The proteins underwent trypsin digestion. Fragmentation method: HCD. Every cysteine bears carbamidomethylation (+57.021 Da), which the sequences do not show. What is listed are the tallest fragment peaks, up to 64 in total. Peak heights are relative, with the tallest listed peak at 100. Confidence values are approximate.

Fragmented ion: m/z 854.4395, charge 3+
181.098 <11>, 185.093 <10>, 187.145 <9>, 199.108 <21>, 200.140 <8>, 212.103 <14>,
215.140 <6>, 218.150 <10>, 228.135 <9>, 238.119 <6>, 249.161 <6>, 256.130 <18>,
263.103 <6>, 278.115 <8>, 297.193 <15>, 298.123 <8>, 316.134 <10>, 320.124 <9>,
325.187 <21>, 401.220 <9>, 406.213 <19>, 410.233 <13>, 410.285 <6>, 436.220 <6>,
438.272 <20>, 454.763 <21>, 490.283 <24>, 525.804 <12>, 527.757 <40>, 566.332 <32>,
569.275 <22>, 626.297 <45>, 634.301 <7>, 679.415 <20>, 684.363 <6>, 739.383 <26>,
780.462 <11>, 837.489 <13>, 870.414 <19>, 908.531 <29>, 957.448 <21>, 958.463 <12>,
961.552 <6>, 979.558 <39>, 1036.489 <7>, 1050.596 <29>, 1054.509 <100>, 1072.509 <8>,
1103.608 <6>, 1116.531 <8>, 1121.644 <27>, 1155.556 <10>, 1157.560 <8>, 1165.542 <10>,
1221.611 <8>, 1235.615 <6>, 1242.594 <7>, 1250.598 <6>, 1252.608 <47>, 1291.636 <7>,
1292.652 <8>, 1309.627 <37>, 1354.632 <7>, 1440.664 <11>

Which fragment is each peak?
218.150,y2 +AK
406.213,y4 +GM
569.275,y5 +Y
626.297,y6 +G
739.383,y7 +I
870.414,y8 +M
957.448,y9 +S
1054.509,y10 +P
527.757,y10++
1155.556,y11 +T
1252.608,y12 +P
1309.627,y13 +G
1440.664,y14 +M
212.103,b3 +PGG
325.187,b4 +L
438.272,b5 +L
566.332,b6 +Q
679.415,b7 +L
780.462,b8 +T
837.489,b9 +G
979.558,b11 +AA
1050.596,b12 +A
200.140,y2-H2O
1036.489,y10-H2O
961.552,b11-H2O
297.193,a4
181.098,internal-PT-H2O
185.093,internal-PS
187.145,internal-LT-CO
199.108,internal-PT
215.140,internal-LT
228.135,internal-GGL
238.119,internal-GPT-H2O
256.130,internal-GPT
278.115,internal-GYG
298.123,internal-PSM-H2O
316.134,internal-PSM

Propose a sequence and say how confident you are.
PGGLLQLTGAAAAMGPTPSMIGYGMAK
Conf.: very high
Close rivals: -